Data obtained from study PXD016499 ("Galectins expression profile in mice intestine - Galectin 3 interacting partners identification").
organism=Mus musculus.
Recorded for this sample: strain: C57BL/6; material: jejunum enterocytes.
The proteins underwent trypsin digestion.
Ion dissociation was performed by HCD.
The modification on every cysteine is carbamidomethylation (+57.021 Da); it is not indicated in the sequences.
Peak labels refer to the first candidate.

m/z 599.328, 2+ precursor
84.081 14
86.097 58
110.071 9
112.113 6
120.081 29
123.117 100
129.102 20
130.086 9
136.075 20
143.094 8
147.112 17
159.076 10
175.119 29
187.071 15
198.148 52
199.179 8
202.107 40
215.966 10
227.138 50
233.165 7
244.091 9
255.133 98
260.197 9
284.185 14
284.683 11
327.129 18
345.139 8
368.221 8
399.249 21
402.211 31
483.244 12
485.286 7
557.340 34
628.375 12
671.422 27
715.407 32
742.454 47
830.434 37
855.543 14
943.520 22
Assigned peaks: 175.119: y1 +R, 557.340: y5, 628.375: y6 +A, 715.407: y7 +S, 830.434: y8 +D, 943.520: y9 +I, 255.133: b2 +[Delta:H(2)C(2)]-LD, 368.221: b3 +I, 483.244: b4 +D, 112.113: a1, 227.138: a2, 159.076: int SA, 86.097: imm. L/I
Proposed peptide: [Delta:H(2)C(2)]-LDIDSAPITAR, probability 85%; another sequence or form, probability 15%
Calculated monoisotopic mass: 1196.6401 Da
Explained intensity: 41%
Bonds covered: 6 of 10
Protein match: Pyruvate kinase PKM (Pkm, P52480)
Protein positions: 33-43
Order taken from the database: L1-D2, P7-A10